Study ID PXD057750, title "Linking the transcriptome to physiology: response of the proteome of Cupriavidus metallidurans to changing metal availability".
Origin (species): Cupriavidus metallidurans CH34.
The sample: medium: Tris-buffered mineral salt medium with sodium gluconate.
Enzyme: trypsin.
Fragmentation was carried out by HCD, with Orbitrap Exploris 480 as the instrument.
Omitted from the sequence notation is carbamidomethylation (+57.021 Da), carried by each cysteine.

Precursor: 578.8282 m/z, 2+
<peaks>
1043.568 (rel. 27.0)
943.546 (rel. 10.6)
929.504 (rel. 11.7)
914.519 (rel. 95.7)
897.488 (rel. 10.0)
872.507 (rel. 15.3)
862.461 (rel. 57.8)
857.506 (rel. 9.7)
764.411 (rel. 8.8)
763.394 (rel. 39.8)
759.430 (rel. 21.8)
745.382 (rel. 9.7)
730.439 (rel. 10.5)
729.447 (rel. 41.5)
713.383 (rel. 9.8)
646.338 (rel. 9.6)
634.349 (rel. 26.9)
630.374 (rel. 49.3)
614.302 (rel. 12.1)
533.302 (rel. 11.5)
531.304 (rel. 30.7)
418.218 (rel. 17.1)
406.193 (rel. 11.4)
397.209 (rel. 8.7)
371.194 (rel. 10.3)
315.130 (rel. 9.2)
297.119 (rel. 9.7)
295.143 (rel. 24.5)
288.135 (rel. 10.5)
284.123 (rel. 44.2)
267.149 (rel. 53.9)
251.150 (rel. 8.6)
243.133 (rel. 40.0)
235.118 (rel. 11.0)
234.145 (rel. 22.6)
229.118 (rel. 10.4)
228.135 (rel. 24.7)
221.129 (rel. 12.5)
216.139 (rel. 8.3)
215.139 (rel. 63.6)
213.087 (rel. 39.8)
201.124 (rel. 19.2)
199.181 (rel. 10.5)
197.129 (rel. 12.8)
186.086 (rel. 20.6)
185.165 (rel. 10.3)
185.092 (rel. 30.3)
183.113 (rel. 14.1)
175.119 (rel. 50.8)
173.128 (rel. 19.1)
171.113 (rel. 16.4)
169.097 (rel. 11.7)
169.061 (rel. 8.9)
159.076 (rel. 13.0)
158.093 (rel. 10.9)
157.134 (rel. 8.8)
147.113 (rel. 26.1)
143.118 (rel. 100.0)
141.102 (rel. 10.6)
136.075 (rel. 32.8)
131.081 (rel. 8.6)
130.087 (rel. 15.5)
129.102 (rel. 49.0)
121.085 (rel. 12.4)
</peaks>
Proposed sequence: LEGQVVLGWR (confidence 99%)
Molecular formula: C53H85N15O14
Precursor error: +1.6 ppm
Backbone bonds with an ion: 8 of 9
Protein: Glutamate synthase [NADPH] large chain (gltB, Q1LI91)
Residues: 171-180
Protein's organism: Cupriavidus metallidurans
Order not fixed by the main ion series: G8-W9
Fragment assignments: 158.093 (y1-17), 175.119 (y1), 215.139 (a2), 243.133 (b2), 297.119 (internal EGQ-18), 315.130 (internal EGQ), 418.218 (y3), 531.304 (y4), 630.374 (y5), 729.447 (y6), 857.506 (y7), 897.488 (y8-17), 914.519 (y8), 1043.568 (y9)